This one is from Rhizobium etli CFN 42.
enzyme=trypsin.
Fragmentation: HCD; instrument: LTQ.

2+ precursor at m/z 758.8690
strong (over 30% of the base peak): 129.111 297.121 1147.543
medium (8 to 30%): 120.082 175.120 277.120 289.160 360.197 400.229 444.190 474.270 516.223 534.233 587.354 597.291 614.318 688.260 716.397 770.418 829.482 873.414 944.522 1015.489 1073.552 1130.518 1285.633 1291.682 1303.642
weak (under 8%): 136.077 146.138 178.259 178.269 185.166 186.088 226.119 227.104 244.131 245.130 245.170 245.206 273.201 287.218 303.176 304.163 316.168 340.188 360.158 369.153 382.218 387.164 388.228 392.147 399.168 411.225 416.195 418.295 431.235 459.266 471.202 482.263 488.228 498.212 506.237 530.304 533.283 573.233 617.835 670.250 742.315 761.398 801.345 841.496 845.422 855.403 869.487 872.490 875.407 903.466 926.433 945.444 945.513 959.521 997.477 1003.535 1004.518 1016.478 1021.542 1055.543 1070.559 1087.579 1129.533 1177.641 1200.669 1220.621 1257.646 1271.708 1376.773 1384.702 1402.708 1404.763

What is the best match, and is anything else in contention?
1) [-17.0265]-QGQFEDIEIGIER, probability 0.99

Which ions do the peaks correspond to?
- 175.120: y1
- 304.163: y2
- 474.270: y4
- 587.354: y5
- 716.397: y6
- 829.482: y7
- 1073.552: y9
- 1220.621: y10
- 297.121: b3
- 444.190: b4
- 573.233: b5
- 688.260: b6
- 801.345: b7
- 1055.543: y9-H2O
- 670.250: b6-H2O
- 416.195: a4
- 392.147: int(FED)
- 120.082: imm. F